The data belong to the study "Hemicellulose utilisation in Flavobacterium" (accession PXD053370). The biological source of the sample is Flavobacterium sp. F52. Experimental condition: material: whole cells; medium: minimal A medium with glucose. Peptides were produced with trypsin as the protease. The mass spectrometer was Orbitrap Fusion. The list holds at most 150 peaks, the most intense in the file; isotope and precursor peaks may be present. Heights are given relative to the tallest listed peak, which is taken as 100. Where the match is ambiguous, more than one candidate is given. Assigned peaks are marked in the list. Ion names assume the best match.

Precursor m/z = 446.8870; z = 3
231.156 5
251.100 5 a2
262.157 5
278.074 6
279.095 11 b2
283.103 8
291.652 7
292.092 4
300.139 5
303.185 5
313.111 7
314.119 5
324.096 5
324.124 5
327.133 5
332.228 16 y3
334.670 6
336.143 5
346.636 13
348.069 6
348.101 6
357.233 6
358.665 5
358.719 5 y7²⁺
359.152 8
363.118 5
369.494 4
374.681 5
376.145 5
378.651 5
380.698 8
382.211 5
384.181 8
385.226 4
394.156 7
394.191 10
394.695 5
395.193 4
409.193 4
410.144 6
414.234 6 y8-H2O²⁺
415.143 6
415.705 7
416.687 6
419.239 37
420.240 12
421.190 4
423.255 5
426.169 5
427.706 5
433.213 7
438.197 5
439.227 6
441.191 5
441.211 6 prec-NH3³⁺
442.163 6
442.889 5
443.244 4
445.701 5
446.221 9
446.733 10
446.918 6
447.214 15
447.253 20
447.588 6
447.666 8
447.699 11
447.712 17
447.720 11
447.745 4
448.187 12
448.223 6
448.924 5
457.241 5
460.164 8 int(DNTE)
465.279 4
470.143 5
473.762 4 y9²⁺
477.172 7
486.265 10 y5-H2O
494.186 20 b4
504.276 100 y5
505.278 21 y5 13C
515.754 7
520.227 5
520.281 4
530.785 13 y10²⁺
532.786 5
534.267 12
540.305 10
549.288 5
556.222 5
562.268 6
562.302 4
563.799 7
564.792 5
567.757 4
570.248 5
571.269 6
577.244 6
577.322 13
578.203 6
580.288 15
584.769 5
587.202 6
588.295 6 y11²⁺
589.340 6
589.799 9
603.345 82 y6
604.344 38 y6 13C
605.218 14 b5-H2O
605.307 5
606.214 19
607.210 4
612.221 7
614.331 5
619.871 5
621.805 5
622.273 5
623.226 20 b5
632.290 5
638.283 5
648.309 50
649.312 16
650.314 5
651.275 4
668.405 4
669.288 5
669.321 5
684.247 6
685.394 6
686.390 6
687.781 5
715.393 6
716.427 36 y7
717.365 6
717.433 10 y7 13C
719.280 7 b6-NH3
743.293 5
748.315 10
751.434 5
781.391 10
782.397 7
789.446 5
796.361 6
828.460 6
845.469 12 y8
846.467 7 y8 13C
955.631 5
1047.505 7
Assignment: YDNTEIVGDKGK
Certainty: secure, 99%
PTMs: none
Calculated monoisotopic mass: 1337.6463 Da
Precursor mass error: -5.3 ppm
Explained intensity: 33%
Bond coverage: 8 of 11
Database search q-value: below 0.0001